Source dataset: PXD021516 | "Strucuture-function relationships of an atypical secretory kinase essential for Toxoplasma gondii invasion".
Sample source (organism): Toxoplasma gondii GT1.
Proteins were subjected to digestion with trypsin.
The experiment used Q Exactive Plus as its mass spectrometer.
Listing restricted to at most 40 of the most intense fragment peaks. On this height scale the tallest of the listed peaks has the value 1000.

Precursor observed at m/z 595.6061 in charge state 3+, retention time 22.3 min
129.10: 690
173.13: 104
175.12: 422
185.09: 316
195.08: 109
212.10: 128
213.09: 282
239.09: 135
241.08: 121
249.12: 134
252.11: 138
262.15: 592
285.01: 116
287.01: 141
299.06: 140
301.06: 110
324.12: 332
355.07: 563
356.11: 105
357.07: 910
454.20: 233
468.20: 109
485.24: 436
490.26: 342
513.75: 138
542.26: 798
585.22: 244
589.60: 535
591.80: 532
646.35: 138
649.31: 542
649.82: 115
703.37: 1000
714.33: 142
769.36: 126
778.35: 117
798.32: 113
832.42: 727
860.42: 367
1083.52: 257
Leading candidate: QTEEDVGGHEGGVVESR 0.99
Mods: none
Formula: C71H113N23O31
Theoretical neutral mass: 1783.7973 Da
Mass error: -0.5 ppm
Protein: Putative rhoptry protein (TGGT1_315940, S7UM44)
Organism: Toxoplasma gondii
Measured neutral mass: 1783.796 Da
Peaks accounted for:
129.10: 690 ?
173.13: 104 ?
175.12: 422 y1
185.09: 316 ?
195.08: 109 ?
212.10: 128 b2-H2O
213.09: 282 b2-NH3
239.09: 135 ?
241.08: 121 ?
249.12: 134 ?
252.11: 138 int(GGH)
262.15: 592 y2
285.01: 116 ?
287.01: 141 ?
299.06: 140 ?
301.06: 110 ?
324.12: 332 ?
355.07: 563 ?
356.11: 105 ?
357.07: 910 ?
454.20: 233 ?
468.20: 109 b9-H2O²⁺
485.24: 436 y9²⁺
490.26: 342 y4
513.75: 138 y10²⁺
542.26: 798 y11²⁺
585.22: 244 b5-H2O
589.60: 535 precursor-H2O³⁺
591.80: 532 y12²⁺
646.35: 138 y6
649.31: 542 y13²⁺
649.82: 115 ?
703.37: 1000 y7
714.33: 142 ?
769.36: 126 y15-H2O²⁺
778.35: 117 y15²⁺
798.32: 113 b8-H2O
832.42: 727 y8
860.42: 367 ?
1083.52: 257 y11